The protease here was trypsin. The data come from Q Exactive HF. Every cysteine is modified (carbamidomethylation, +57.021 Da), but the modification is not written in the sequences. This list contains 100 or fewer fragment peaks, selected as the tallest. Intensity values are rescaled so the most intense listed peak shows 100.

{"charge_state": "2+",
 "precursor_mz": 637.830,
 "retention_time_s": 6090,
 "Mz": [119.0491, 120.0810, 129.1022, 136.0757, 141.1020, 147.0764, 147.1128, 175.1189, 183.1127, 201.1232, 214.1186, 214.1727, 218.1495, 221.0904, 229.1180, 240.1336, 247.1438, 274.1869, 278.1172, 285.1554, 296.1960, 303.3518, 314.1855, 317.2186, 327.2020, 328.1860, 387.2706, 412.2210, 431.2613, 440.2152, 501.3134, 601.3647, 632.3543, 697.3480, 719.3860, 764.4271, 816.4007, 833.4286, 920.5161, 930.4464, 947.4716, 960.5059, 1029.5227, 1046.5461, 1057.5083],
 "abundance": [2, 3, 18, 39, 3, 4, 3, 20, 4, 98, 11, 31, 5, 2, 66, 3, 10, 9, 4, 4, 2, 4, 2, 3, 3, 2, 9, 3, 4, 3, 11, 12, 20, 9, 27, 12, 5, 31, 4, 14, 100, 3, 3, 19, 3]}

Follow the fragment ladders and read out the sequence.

With m/z 637.830 and charge 2+, the precursor has a neutral mass of 1273.645 Da.

We read the y series from the C-terminus, starting from water plus a proton (19.018):
y1 175.1189: +156.1011 = R
y2 274.1869: +99.0680 = V
y3 387.2706: +113.0837 = L/I
y4 501.3134: +114.0428 = N
y5 632.3543: +131.0409 = M
y6 719.3860: +87.0317 = S
y7 833.4286: +114.0426 = N
y8 947.4716: +114.0430 = N
y9 1046.5461: +99.0745 = V
End of the y ladder to MH+: 228.11 = a mass that would fit D + L/I, or E + V, or M + P

Beginning at a proton (1.007), read the b ions from the N-terminus:
b2 229.1180: +228.1107 = a mass that would fit D + L/I, or E + V, or M + P
b3 328.1860: +99.0680 = V

Putting the steps together: [gap 228.1107]VNNSMNLVR. This is not a full sequence. Each L may be isoleucine.

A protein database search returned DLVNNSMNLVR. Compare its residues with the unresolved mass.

DL accounts for the 228.1107 gap (calc. 228.111).
Whole peptide: calculated 1273.645 Da, measured 1273.645.

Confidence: 0.99
Ions assigned: 175.1189 is y1, 201.1232 is a2, 214.1186 is int. VN, 229.1180 is b2, 274.1869 is y2, 327.2020 is int. LVN, 328.1860 is b3, 387.2706 is y3, 501.3134 is y4, 632.3543 is y5, 719.3860 is y6, 816.4007 is y7-NH3, 833.4286 is y7, 930.4464 is y8-NH3, 947.4716 is y8, 1029.5227 is y9-NH3, 1046.5461 is y9